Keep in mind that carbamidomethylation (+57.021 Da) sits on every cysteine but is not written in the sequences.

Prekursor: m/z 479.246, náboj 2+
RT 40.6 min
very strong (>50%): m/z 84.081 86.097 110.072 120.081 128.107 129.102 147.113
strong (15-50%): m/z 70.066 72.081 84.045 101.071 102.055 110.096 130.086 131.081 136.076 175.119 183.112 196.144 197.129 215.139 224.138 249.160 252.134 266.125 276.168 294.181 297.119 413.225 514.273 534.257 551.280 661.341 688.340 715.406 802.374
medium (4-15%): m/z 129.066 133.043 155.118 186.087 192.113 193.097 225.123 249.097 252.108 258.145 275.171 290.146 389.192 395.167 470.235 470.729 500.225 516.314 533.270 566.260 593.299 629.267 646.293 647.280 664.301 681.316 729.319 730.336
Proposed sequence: (ac)-LNHQEFK, high
Modified residues: acetylation on the N-terminus | Molecular formula: C43H64N12O13 | Matched intensity: 62% | Species: Mus musculus | Measured neutral mass: 956.477 Da | Stretches of unproven order: Q4-E5
Ions assigned: Imm-E-H2O 84.045, Imm-K-NH3 84.081, Imm-L/I 86.097, Imm-Q 101.071, Imm-E 102.055, Imm-H 110.072, Imm-F 120.081, a1 128.107, y1-H2O 129.102, y1-NH3 130.086, y1 147.113, int NH 252.108, b2-H2O 252.134, int HQ 266.125, y2-H2O 276.168, y2 294.181, b3-H2O 389.192, int HQE 395.167, prec-H2O++ 470.235, prec-NH3++ 470.729, y4-H2O 533.270, y4-NH3 534.257, y4 551.280, b5-H2O 646.293, b5-NH3 647.280, b5 664.301, y5 688.340, y6 802.374

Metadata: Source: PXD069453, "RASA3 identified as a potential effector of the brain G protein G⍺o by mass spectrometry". The sample analysed here came from Mus musculus. Sample conditions: material: whole brain lysate immunoprecipitate; treatment: anti-Gαo IP, GTPγS; dose: 100 µM nucleotide; extract: gel plug in-gel tryptic digest. Proteolysis was carried out with trypsin. Instrument = Q Exactive Plus.